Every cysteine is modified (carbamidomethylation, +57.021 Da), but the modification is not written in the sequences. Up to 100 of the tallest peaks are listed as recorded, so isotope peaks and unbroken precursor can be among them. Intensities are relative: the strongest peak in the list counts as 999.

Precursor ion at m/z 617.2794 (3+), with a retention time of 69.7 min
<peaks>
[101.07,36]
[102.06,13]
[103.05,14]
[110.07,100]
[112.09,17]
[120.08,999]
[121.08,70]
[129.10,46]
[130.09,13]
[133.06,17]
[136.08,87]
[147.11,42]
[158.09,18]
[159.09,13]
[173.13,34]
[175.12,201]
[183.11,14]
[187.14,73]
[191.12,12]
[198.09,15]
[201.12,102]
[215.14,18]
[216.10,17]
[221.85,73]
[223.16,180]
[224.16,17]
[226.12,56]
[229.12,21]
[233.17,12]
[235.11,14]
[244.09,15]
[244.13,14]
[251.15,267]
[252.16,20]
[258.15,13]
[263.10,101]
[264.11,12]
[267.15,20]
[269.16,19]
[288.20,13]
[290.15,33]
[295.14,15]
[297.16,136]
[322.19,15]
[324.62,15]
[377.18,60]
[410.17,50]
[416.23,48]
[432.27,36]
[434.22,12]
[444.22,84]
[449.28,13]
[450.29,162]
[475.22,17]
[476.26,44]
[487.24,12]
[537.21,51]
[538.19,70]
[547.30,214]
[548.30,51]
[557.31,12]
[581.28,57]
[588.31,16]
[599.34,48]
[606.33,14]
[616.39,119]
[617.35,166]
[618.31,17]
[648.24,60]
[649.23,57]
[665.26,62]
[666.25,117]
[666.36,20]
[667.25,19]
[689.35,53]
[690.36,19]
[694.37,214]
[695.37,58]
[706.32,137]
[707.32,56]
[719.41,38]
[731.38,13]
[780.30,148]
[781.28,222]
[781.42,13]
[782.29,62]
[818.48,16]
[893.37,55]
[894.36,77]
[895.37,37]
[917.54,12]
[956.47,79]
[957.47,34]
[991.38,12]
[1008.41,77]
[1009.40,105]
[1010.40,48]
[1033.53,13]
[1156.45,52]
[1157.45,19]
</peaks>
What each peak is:
  175.12 y1
  290.15 y2
  377.18 y3
  537.21 y4
  666.25 y5
  781.28 y6
  894.36 y7
  1009.40 y8
  1156.45 y9
  251.15 b2
  476.26 b5
  547.30 b6
  694.37 b7
  956.47 b9
  158.09 y1-NH3
  648.24 y5-H2O
  649.23 y5-NH3
  324.62 y5-H2O++
  991.38 y8-H2O
  223.16 a2
  201.12 int DI-CO
  226.12 int PGA
  229.12 int DI
  235.11 int FD-CO
  263.10 int FD
  267.15 int FF-CO
  295.14 int FF
  297.16 int PGAA
  410.17 int FFD
  444.22 int PGAAF
  110.07 imm. H
  112.09 imm. R-NH3
  120.08 imm. F
  121.08 imm. F 13C
  224.16 a2 13C
  252.16 b2 13C
  264.11 int FD 13C
  548.30 b6 13C
  667.25 y5 13C
  695.37 b7 13C
  782.29 y6 13C
  895.37 y7 13C
  957.47 b9 13C
  1010.40 y8 13C
  1157.45 y9 13C
Possible peptides:
- HIPGAAFFDIDQ(deam)CSDR, probability 0.99
Molecular formula: C80H116N22O27S; Precursor error: +3.4 ppm; Share of listed intensity explained: 66%; Bonds covered: 12 of 15; Protein: 3-mercaptopyruvate sulfurtransferase (MPST, P25325); Protein's organism: Homo sapiens; Measured neutral mass: 1848.816 Da

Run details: The sample was prepared from Homo sapiens. Proteolysis: trypsin. Fragmentation mode: HCD.